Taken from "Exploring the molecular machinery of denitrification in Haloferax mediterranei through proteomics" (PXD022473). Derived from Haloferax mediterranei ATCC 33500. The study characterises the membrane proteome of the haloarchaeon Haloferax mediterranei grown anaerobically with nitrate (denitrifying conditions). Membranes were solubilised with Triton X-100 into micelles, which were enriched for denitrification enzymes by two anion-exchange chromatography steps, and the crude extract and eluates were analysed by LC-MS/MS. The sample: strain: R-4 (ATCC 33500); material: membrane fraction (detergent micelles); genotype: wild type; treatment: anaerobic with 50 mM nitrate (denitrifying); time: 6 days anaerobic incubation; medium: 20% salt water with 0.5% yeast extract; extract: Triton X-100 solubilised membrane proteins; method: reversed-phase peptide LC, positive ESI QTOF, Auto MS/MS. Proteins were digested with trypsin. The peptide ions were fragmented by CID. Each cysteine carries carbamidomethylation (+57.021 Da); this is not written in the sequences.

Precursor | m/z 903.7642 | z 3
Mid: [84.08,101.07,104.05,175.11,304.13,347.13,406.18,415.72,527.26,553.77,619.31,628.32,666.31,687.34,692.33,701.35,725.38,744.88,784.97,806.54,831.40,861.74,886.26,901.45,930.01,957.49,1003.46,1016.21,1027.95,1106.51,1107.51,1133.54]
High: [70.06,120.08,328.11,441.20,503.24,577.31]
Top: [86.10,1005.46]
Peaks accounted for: 577.31 is y5, 692.33 is y6 +D, 1005.46 is y9 +PSE, 503.24 is y9++, 1106.51 is y10 +T, 553.77 is y10++, 701.35 is b12++, 901.45 is b16++, 1003.46 is y18-NH3++, 328.11 is b3-H2O, 441.20 is b4-H2O, 304.13 is int. AMT, 70.06 is Imm-P, 86.10 is Imm-L/I, 104.05 is Imm-M, 120.08 is Imm-F, 1107.51 is y10 iso1
Likeliest peptide: ESELLDPDK(carb)LAFAMTPSEDPAAYR
Certainty: very low, 35%